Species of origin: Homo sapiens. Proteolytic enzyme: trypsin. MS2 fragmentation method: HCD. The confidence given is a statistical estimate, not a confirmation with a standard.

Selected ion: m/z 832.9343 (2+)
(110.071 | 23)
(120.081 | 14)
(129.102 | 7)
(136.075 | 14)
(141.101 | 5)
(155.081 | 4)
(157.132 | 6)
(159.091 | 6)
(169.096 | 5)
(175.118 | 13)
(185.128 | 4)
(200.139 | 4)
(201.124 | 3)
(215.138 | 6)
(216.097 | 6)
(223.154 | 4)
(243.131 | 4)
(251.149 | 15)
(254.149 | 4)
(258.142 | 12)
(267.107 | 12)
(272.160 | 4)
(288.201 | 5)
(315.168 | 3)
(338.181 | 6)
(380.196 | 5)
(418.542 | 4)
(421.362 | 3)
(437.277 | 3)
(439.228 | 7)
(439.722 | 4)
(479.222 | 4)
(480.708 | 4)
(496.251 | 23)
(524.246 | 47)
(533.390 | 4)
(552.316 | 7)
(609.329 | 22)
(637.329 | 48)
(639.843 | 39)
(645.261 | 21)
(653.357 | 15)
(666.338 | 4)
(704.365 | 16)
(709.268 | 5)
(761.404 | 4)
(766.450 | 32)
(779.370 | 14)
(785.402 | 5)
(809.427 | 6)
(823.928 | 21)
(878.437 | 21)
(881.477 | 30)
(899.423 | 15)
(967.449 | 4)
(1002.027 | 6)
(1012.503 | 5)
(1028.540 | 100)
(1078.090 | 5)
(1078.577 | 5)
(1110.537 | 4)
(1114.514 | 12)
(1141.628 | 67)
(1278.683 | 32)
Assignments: 175.118 y1, 338.181 y2, 439.228 y3, 552.316 y4, 653.357 y5, 766.450 y6, 881.477 y7, 1028.540 y8, 1141.628 y9, 1278.683 y10, 639.843 y10^2+, 704.365 y11^2+, 258.142 b3, 524.246 b5, 637.329 b6, 899.423 b8, 1012.503 b9, 496.251 a5, 609.329 a6, 823.928 p-H2O^2+, 215.138 int(LT), 223.154 int(HL-CO), 243.131 int(IE), 251.149 int(HL), 267.107 int(EH), 110.071 H immonium, 120.081 F immonium, 136.075 Y immonium
Sequence: SGIEHLFN(+0.98)LTLTYR (firm)
Modifications: deamidation on N8
Intensity explained: 76%
Protein match: 4-galactosyl-N-acetylglucosaminide 3-alpha-L-fucosyltransferase 9 (FUT9, Q9Y231)
Residues whose order the peaks leave open: S1-I3